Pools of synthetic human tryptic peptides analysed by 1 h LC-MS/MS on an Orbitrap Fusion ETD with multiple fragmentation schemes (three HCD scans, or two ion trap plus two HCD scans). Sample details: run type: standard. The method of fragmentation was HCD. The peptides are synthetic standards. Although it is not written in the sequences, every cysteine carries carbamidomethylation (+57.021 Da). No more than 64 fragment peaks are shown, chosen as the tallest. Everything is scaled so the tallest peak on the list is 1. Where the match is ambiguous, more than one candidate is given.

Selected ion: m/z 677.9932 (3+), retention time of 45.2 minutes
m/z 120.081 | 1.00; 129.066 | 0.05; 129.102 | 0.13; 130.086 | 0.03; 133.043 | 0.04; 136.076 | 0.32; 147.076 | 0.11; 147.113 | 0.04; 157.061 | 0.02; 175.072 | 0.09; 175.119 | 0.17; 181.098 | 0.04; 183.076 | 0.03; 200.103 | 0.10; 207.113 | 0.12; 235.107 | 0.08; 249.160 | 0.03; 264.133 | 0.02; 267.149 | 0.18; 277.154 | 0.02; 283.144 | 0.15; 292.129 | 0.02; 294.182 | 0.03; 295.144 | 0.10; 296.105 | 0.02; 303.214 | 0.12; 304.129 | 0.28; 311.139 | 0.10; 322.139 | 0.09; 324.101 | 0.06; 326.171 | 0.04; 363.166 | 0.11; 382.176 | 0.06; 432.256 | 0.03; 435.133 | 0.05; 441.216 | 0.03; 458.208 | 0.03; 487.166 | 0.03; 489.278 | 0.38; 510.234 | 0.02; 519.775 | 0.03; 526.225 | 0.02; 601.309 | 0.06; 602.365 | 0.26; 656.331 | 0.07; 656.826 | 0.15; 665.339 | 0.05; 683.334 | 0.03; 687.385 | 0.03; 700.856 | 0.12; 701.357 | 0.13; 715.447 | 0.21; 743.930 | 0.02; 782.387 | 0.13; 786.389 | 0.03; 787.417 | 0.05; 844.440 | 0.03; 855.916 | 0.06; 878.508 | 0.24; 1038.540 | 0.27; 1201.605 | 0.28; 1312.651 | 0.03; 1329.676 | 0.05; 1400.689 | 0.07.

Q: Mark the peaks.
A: 120.08 = imm F, 133.04 = imm C(cam), 136.08 = imm Y, 147.08 = a2, 157.06 = b2-H2O, 175.07 = b2, 175.12 = y1, 200.10 = internal AQ, 207.11 = internal SF-CO, 235.11 = internal SF, 249.16 = internal YL-CO, 264.13 = internal QY-CO, 267.15 = internal FF-CO, 277.15 = internal YL, 283.14 = internal FY-CO, 292.13 = internal QY, 295.14 = internal FF, 296.11 = internal YC-CO, 303.21 = y2, 304.13 = b3-H2O, 311.14 = internal FY, 322.14 = b3, 324.10 = internal YC, 363.17 = internal YAQ, 382.18 = internal SFF, 432.26 = y3, 458.21 = internal FFY, 487.17 = internal YCY, 489.28 = y4, 510.23 = internal FYAQ, 519.78 = y8²⁺, 601.31 = y9²⁺, 602.37 = y5, 656.33 = y10-H2O²⁺, 656.83 = y10-NH3²⁺, 665.34 = y10²⁺, 700.86 = y11²⁺, 701.36 = y11²⁺ isotope, 715.45 = y6, 782.39 = y12²⁺, 855.92 = y13²⁺, 878.51 = y7, 1038.54 = y8, 1201.61 = y9, 1312.65 = y10-NH3, 1329.68 = y10, 1400.69 = y11

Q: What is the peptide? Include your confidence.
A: SSFFYAQYCYLIGEKR
Conf.: near certain

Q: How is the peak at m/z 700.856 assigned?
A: At m/z 700.856 the ion is y11²⁺, which denotes the last 11 residues (AQYCYLIGEKR), charge 2+.

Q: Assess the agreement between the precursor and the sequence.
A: The calculated m/z comes out at 677.9926, for an error of +0.9 ppm.

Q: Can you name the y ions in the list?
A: y1, y2, y3, y4, y5, y6, y7, y8, y9, y10, y11, y12 and y13.